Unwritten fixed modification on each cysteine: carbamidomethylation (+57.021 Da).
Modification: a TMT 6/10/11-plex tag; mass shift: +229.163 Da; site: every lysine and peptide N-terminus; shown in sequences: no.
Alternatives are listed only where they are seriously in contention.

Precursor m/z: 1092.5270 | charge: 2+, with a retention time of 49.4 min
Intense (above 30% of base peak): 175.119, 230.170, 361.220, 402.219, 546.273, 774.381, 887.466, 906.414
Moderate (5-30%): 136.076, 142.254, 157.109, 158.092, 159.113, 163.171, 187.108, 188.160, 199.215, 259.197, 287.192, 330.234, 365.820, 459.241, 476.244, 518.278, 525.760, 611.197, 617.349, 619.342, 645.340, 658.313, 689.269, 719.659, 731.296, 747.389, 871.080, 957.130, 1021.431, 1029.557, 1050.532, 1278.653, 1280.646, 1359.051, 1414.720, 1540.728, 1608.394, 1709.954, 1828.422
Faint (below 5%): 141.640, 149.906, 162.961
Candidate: GDGSVELYLDCAQADSVR
Chance of being right: 0.99
Molecular formula: C88[13C]4H147N24[15N]O34S
Explained intensity: 82%
Cleavages seen: 13 of 17
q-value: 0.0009
Organism: Mus musculus
Measured neutral mass: 2183.039 Da
Fragment ions:
- imm(Y), 136.076
- y1-H2O, 157.109
- y1-NH3, 158.092
- internal-SV-CO, 159.113
- y1, 175.119
- internal-SV, 187.108
- intact tag, 230.170
- a1, 259.197
- b1, 287.192
- y3, 361.220
- b2, 402.219
- b3, 459.241
- y4, 476.244
- a4, 518.278
- b4, 546.273
- a5, 617.349
- b5, 645.340
- y6-NH3, 658.313
- b6, 774.381
- b7, 887.466
- y8, 906.414
- y9, 1021.431
- b8, 1050.532
- b10, 1278.653

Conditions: Organism(s): Mus musculus. The sample: strain: C57BL/6 background; material: tibialis anterior muscle; health: mixed: healthy and Duchenne muscular dystrophy models; time: 80 weeks of age; multiplexed genotypes: wild type, mdx, mdx52 (3 mice each); fraction: IEF fraction 03. Enzymatic digestion was performed using trypsin. Instrument: Q Exactive (fragmentation by HCD).